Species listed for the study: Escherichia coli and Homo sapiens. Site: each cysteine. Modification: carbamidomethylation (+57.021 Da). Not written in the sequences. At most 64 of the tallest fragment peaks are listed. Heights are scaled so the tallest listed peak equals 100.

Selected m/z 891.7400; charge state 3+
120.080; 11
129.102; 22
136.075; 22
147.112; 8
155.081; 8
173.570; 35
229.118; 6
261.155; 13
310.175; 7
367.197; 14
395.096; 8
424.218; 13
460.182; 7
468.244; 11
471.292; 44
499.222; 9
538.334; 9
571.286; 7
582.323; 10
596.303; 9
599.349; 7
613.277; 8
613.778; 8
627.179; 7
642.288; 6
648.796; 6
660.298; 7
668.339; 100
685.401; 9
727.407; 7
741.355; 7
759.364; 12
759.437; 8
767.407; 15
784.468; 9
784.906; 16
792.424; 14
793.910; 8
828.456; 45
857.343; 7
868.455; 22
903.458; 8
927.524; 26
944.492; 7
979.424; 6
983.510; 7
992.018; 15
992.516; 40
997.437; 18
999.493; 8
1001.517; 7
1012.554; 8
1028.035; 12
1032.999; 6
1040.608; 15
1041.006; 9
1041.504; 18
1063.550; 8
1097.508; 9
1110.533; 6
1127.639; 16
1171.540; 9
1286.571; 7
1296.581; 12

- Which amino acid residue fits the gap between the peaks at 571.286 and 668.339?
  The gap comes to 97.053. The residue that fits is proline (P), residue mass 97.053.

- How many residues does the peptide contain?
  The peptide has 24 residues.

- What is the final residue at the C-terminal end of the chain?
  That is lysine (K).

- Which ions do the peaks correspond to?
  y1 (147.112), y2 (310.175), y3 (367.197), y4 (424.218), y5 (571.286), y6 (668.339), y7 (767.407), y8 (868.455), y9 (999.493), y11 (1171.540), y12 (1286.571), b10 (1110.533), y1-H2O (129.102), b6-H3PO4 (538.334), b7-H3PO4 (685.401), b8-H3PO4 (784.468), b10-H3PO4 (1012.554), imm(F) (120.080), imm(Y) (136.075)

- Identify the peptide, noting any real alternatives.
  1. LKAGS(+79.97)VFVNNYNDGDMTVPFGGYK: 99%

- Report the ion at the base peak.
  At m/z 668.339 the ion is y6, which denotes the last 6 residues (PFGGYK), charge 1+.

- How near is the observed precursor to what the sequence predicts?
  The computed m/z is 891.7400; the error is therefore 0.0 ppm.

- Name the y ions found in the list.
  y1, y2, y3, y4, y5, y6, y7, y8, y9, y11 and y12.